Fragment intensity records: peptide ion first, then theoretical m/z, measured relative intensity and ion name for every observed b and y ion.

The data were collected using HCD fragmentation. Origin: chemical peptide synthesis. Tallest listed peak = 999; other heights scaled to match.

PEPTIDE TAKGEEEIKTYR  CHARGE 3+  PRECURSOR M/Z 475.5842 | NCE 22
x=173.092 y=275 b2,
x=175.119 y=24 y1,
x=284.166 y=128 y4++,
x=301.187 y=43 b3,
x=308.650 y=5 b6++,
x=338.182 y=31 y2,
x=340.708 y=809 y5++,
x=358.208 y=10 b4,
x=373.172 y=56 b7++,
x=405.229 y=144 y6++,
x=429.714 y=11 b8++,
x=439.230 y=256 y3,
x=469.751 y=182 y7++,
x=487.251 y=70 b5,
x=493.761 y=16 b9++,
x=534.272 y=31 y8++,
x=544.285 y=10 b10++,
x=562.783 y=748 y9++,
x=567.325 y=161 y4,
x=616.294 y=54 b6,
x=625.817 y=12 b11++,
x=626.830 y=999 y10++,
x=662.349 y=81 y11++,
x=680.409 y=28 y5,
x=745.336 y=240 b7,
x=858.420 y=62 b8,
x=1124.558 y=7 y9

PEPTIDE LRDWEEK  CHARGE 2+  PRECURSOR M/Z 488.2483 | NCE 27
x=147.113 y=388 y1,
x=270.192 y=48 b2,
x=276.155 y=610 y2,
x=286.153 y=13 b4++,
x=350.674 y=30 b5++,
x=385.219 y=229 b3,
x=405.198 y=19 y3,
x=415.196 y=21 b6++,
x=431.706 y=25 y6++,
x=571.299 y=123 b4,
x=591.277 y=162 y4,
x=700.341 y=999 b5,
x=706.304 y=78 y5,
x=829.384 y=599 b6,
x=862.405 y=4 y6

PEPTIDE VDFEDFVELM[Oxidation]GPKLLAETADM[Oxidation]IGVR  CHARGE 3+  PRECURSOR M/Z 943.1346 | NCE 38
x=175.119 y=492 y1,
x=215.103 y=999 b2,
x=274.187 y=87 y2,
x=331.209 y=353 y3,
x=362.171 y=696 b3,
x=444.293 y=193 y4,
x=491.214 y=484 b4,
x=591.328 y=418 y5,
x=606.241 y=151 b5,
x=706.355 y=112 y6,
x=753.309 y=110 b6,
x=765.421 y=55 y14++,
x=777.392 y=132 y7,
x=793.932 y=61 y15++,
x=867.450 y=71 y16++,
x=878.440 y=249 y8,
x=923.992 y=51 y17++,
x=988.513 y=106 y18++,
x=1007.483 y=203 y9,
x=1038.047 y=55 y19++,
x=1078.520 y=388 y10,
x=1191.604 y=326 y11,
x=1304.688 y=110 y12,
x=1432.783 y=37 y13,
x=1529.836 y=76 y14,
x=1586.857 y=121 y15

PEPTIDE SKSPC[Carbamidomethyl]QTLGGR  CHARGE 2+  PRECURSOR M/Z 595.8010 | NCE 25
x=175.119 y=15 y1,
x=216.134 y=639 b2,
x=289.162 y=45 y3,
x=303.166 y=322 b3,
x=396.195 y=14 y7++,
x=402.246 y=22 y4,
x=444.721 y=335 y8++,
x=488.237 y=414 y9++,
x=503.294 y=49 y5,
x=552.285 y=44 y10++,
x=631.352 y=46 y6,
x=789.356 y=14 b7,
x=791.383 y=38 y7,
x=888.436 y=999 y8,
x=902.440 y=21 b8,
x=975.468 y=956 y9

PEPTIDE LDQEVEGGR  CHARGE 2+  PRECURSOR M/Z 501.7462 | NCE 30
x=175.119 y=181 y1,
x=229.118 y=486 b2,
x=232.140 y=25 y2,
x=259.140 y=75 y5++,
x=289.162 y=611 y3,
x=357.177 y=151 b3,
x=387.691 y=102 y7++,
x=418.204 y=927 y4,
x=486.219 y=113 b4,
x=517.273 y=999 y5,
x=646.315 y=906 y6,
x=774.374 y=604 y7,
x=889.401 y=693 y8

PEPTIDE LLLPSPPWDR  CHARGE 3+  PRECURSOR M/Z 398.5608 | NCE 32
x=175.119 y=371 y1,
x=227.175 y=283 b2,
x=287.143 y=81 y4++,
x=290.146 y=61 y2,
x=335.669 y=89 y5++,
x=340.259 y=55 b3,
x=476.225 y=320 y3,
x=573.278 y=999 y4,
x=670.331 y=32 y5,
x=854.416 y=31 y7

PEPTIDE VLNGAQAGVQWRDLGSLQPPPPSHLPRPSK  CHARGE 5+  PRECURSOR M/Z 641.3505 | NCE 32
x=147.113 y=35 y1,
x=213.160 y=125 b2,
x=234.145 y=9 y2,
x=327.203 y=39 b3,
x=331.198 y=16 y3,
x=349.221 y=10 y6++,
x=372.549 y=17 y10+++,
x=384.224 y=21 b4,
x=404.900 y=63 y11+++,
x=417.751 y=20 y7++,
x=437.251 y=211 y12+++,
x=455.261 y=36 b5,
x=461.267 y=15 y8++,
x=509.793 y=95 y9++,
x=558.320 y=592 y10++,
x=583.320 y=43 b6,
x=584.352 y=161 y5,
x=606.846 y=533 y11++,
x=654.357 y=21 b7,
x=655.372 y=999 y12++,
x=697.436 y=25 y6,
x=698.360 y=33 b13++,
x=711.378 y=131 b8,
x=754.902 y=14 b14++,
x=783.413 y=30 b15++,
x=798.433 y=13 y21+++,
x=810.447 y=22 b9,
x=826.929 y=48 b16++,
x=834.494 y=13 y7,
x=921.526 y=19 y8,
x=1018.579 y=62 y9,
x=1115.632 y=119 y10,
x=1212.685 y=27 y11,
x=1309.738 y=18 y12

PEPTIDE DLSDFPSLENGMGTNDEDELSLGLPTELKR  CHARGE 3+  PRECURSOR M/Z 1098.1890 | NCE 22
x=175.119 y=14 y1,
x=229.118 y=118 b2,
x=316.150 y=58 b3,
x=428.766 y=22 y7++,
x=431.177 y=276 b4,
x=457.277 y=52 y8++,
x=513.819 y=31 y9++,
x=557.335 y=63 y10++,
x=578.246 y=409 b5,
x=613.877 y=21 y11++,
x=675.298 y=33 b6,
x=735.912 y=18 y13++,
x=743.441 y=151 y6,
x=762.330 y=21 b7,
x=800.433 y=16 y14++,
x=857.947 y=21 y15++,
x=875.415 y=54 b8,
x=913.547 y=74 y8,
x=914.968 y=21 y16++,
x=965.492 y=23 y17++,
x=994.003 y=129 y18++,
x=1004.457 y=51 b9,
x=1059.523 y=21 y19++,
x=1088.034 y=124 y20++,
x=1113.663 y=30 y10,
x=1118.500 y=27 b10,
x=1145.055 y=160 y21++,
x=1209.576 y=197 y22++,
x=1266.118 y=41 y23++,
x=1309.634 y=73 y24++,
x=1358.161 y=999 y25++,
x=1431.695 y=83 y26++,
x=1489.208 y=61 y27++,
x=1532.724 y=76 y28++

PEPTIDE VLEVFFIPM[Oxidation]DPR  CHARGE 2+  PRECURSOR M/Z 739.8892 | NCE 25
x=175.119 y=14 y1,
x=213.160 y=283 b2,
x=272.172 y=394 y2,
x=342.202 y=471 b3,
x=372.689 y=4 y6++,
x=387.199 y=6 y3,
x=441.271 y=187 b4,
x=519.758 y=12 y8++,
x=534.234 y=10 y4,
x=569.292 y=13 y9++,
x=588.339 y=105 b5,
x=631.287 y=999 y5,
x=633.813 y=15 y10++,
x=735.408 y=184 b6,
x=744.371 y=291 y6,
x=848.492 y=105 b7,
x=891.439 y=506 y7,
x=1038.508 y=542 y8,
x=1137.576 y=155 y9,
x=1207.607 y=6 b10,
x=1266.619 y=85 y10,
x=1379.703 y=4 y11

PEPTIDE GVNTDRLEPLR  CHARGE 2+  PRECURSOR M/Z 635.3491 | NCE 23
x=157.097 y=15 b2,
x=175.119 y=386 y1,
x=271.140 y=20 b3,
x=385.256 y=748 y3,
x=392.245 y=999 y6++,
x=449.759 y=24 y7++,
x=487.215 y=27 b5,
x=514.298 y=50 y4,
x=606.838 y=89 y10++,
x=643.316 y=49 b6,
x=885.442 y=521 b8,
x=1095.579 y=193 b10,
x=1113.601 y=29 y9

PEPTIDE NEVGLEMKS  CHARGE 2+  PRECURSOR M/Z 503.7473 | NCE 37
x=106.050 y=746 y1,
x=234.145 y=786 y2,
x=244.093 y=999 b2,
x=343.161 y=254 b3,
x=365.185 y=318 y3,
x=494.228 y=205 y4,
x=607.312 y=78 y5,
x=664.333 y=484 y6,
x=763.402 y=308 y7

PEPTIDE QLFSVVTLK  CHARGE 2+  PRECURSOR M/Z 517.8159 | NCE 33
x=147.113 y=374 y1,
x=242.150 y=141 b2,
x=260.197 y=264 y2,
x=361.245 y=533 y3,
x=389.218 y=48 b3,
x=397.245 y=76 y7++,
x=460.313 y=515 y4,
x=559.381 y=356 y5,
x=646.413 y=989 y6,
x=793.482 y=999 y7,
x=888.519 y=14 b8,
x=906.566 y=99 y8

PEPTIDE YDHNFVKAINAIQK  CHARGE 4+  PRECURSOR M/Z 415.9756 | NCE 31
x=147.113 y=697 y1,
x=194.631 y=52 y3++,
x=230.150 y=53 y4++,
x=265.603 y=49 b4++,
x=275.171 y=978 y2,
x=279.098 y=51 b2,
x=388.255 y=854 y3,
x=443.279 y=79 y8++,
x=459.293 y=768 y4,
x=461.602 y=74 y12+++,
x=488.238 y=698 b8++,
x=499.944 y=197 y13+++,
x=530.199 y=404 b4,
x=544.780 y=198 b9++,
x=566.348 y=58 y10++,
x=573.336 y=449 y5,
x=601.801 y=51 b10++,
x=623.369 y=58 y11++,
x=637.320 y=193 b11++,
x=677.268 y=793 b5,
x=686.420 y=150 y6,
x=757.457 y=319 y7,
x=776.336 y=999 b6,
x=885.552 y=70 y8,
x=904.431 y=71 b7,
x=975.468 y=184 b8